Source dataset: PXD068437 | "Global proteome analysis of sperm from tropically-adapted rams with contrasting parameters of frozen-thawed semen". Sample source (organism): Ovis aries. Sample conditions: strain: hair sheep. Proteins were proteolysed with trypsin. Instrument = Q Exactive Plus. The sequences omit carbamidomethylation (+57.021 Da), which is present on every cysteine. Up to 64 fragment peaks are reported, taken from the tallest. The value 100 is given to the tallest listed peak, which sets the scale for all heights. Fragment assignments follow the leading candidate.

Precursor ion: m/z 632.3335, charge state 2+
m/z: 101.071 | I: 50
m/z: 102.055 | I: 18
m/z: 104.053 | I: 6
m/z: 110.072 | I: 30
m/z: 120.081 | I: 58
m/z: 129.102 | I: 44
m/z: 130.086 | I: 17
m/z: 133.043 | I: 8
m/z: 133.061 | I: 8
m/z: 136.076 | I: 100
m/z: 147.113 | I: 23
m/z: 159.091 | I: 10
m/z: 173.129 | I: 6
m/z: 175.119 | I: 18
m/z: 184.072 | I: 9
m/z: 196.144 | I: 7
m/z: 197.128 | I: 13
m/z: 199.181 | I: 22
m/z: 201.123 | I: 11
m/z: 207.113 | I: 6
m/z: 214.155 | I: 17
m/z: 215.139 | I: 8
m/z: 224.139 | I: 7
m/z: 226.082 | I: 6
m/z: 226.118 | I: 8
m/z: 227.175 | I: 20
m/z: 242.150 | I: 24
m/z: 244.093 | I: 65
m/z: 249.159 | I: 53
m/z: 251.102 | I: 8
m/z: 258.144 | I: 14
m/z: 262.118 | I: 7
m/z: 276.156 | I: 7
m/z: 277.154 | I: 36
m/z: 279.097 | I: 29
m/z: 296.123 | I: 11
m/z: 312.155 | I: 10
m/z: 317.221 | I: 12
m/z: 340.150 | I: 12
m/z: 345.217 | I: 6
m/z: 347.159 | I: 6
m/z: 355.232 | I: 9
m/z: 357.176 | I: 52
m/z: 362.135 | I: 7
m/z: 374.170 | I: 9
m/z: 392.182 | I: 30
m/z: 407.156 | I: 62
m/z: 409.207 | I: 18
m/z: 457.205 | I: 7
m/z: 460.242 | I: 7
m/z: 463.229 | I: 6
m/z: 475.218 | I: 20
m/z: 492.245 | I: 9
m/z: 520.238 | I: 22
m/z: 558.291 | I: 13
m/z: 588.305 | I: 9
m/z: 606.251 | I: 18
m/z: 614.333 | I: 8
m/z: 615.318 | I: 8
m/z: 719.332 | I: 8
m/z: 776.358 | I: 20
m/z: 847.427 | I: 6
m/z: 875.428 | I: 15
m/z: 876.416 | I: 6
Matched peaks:
mz,ion
101.071,immonium Q
129.102,y1-18
110.072,immonium H
147.113,y1
776.358,b7
102.055,immonium E
606.251,b5
130.086,y1-17
875.428,b8
258.144,y2-18
197.128,a2
719.332,b6
276.156,y2
847.427,a8
207.113,b2-18
Likeliest peptide: (-17.03)-QLEHDIGVLEK, probability 90%
Formula: C56H90N14O19
Error: +1.4 ppm
Share of listed intensity explained: 24%
Bond coverage: 6 of 10
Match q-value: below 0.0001
Neutral mass: 1262.652 Da
Order not shown by the fragments: Q1-D5